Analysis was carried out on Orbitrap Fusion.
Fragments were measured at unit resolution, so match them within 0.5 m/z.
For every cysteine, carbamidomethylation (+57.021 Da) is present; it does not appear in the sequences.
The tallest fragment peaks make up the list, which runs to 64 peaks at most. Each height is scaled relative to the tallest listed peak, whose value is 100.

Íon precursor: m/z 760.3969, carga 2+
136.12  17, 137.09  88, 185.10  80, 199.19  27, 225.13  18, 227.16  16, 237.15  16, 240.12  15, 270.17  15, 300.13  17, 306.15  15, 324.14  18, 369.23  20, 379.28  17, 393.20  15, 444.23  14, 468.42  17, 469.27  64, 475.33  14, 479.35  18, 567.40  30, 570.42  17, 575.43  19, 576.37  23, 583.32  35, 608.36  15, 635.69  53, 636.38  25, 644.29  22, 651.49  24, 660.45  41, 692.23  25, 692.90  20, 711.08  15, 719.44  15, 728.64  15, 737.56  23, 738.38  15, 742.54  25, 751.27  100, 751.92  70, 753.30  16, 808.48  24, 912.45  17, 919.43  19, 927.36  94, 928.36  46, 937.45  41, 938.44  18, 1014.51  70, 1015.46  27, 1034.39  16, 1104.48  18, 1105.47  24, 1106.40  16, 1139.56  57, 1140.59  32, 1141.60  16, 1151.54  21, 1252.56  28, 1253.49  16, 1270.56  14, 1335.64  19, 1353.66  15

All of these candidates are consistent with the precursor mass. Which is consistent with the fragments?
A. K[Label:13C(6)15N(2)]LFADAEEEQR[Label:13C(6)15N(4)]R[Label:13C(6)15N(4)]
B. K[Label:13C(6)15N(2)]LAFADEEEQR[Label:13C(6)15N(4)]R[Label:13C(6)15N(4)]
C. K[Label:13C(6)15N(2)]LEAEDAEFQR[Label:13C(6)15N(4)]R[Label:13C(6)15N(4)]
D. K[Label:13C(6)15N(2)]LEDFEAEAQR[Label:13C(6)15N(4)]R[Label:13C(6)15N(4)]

Answer A: K[Label:13C(6)15N(2)]LFADAEEEQR[Label:13C(6)15N(4)]R[Label:13C(6)15N(4)]. Count of matched b and y ions: 13 for A, 10 for B, 8 for C and 8 for D.

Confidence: 99%
Peak annotations: [(751.27, "parent-H2O++"), (185.10, "y1"), (469.27, "y7++"), (635.69, "y10++"), (937.45, "y7"), (583.32, "b5"), (1252.56, "y10-H2O"), (636.38, "b6-H2O"), (692.23, "y11++"), (1105.47, "y9-H2O"), (737.56, "y5"), (1151.54, "b10-H2O"), (369.23, "a3"), (1335.64, "b11"), (919.43, "y7-H2O"), (938.44, "y7 M+1"), (479.35, "y3"), (379.28, "b3-H2O"), (468.42, "b4"), (912.45, "b8"), (1106.40, "y9-H2O M+1"), (1253.49, "y10-H2O M+1"), (1034.39, "y8-H2O"), (719.44, "y5-H2O"), (608.36, "y4"), (1270.56, "y10")]